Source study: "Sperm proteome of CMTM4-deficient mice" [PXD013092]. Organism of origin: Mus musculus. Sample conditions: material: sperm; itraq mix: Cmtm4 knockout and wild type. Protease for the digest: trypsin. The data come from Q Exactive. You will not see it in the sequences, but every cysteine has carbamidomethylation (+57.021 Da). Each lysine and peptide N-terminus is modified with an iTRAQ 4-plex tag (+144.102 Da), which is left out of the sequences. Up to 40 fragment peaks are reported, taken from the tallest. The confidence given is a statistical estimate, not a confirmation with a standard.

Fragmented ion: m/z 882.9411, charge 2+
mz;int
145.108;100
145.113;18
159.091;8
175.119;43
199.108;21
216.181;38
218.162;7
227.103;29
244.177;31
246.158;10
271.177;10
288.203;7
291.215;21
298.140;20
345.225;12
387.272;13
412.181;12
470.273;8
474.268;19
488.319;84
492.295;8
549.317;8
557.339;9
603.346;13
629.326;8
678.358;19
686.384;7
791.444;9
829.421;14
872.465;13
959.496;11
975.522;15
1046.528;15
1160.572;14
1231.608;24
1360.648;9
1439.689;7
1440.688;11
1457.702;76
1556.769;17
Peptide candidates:
- VPEANSSWM[+15.9949]DTVIR, firm, 99%
Mods: oxidation on M9; Molecular formula: C73[13C]3H121N20[15N]O25S; Calculated monoisotopic mass: 1763.8634 Da; Share of listed intensity explained: 70%; Protein match: Dihydrolipoyllysine-residue acetyltransferase component of pyruvate dehydrogenase complex, mitochondrial (Dlat, Q8BMF4); Organism: Mus musculus; Neutral mass: 1763.868 Da; Order taken from the database: P2-E3, A4-S7, W8-M9
What each peak is: 145.108 = cleaved tag; 159.091 = imm W; 175.119 = y1; 216.181 = a1; 244.177 = b1; 271.177 = y2-NH3; 288.203 = y2; 298.140 = int. PEA; 387.272 = y3; 412.181 = int. PEAN; 470.273 = b3; 488.319 = y4; 603.346 = y5; 686.384 = y6-CH4SO; 829.421 = b7; 872.465 = y7-CH4SO; 959.496 = y8-CH4SO; 1046.528 = y9-CH4SO; 1160.572 = y10-CH4SO; 1231.608 = y11-CH4SO; 1360.648 = y12-CH4SO; 1457.702 = y13-CH4SO